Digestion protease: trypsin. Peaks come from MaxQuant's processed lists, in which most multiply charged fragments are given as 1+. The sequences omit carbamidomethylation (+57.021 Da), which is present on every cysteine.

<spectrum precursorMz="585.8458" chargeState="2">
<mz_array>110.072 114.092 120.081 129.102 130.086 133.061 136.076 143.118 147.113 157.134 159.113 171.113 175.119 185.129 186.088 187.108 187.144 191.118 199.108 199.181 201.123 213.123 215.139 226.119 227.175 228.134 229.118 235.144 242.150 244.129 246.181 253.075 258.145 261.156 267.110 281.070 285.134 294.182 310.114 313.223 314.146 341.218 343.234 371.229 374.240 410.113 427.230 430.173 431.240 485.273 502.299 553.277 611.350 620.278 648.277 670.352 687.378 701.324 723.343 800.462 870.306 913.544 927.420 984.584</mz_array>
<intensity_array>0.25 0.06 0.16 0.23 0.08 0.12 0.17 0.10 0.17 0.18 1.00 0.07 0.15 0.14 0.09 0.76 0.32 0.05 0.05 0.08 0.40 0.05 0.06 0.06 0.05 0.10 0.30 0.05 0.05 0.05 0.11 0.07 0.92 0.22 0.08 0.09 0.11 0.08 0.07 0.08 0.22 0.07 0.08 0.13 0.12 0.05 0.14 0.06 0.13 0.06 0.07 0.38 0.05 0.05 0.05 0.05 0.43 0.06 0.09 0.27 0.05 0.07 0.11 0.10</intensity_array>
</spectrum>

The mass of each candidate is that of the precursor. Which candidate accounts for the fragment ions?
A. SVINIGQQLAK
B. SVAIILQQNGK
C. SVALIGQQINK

C (SVALIGQQINK).

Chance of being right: 99%
Annotated peaks:
y1-H2O: 129.102
y1-NH3: 130.086
internal-VA-CO: 143.118
y1: 147.113
internal-AL-CO: 157.134
a2: 159.113
internal-VA: 171.113
internal-AL: 185.129
internal-GQ: 186.088
b2: 187.108
internal-LI-CO: 199.181
internal-LI: 227.175
internal-IN: 228.134
internal-QI: 242.150
y2-NH3: 244.129
b3: 258.145
y2: 261.156
internal-GQQ: 314.146
a4: 343.234
b4: 371.229
y3: 374.240
internal-IGQQ: 427.230
y4-NH3: 485.273
y4: 502.299
y6-NH3: 670.352
y6: 687.378
y7: 800.462
y8: 913.544
y9: 984.584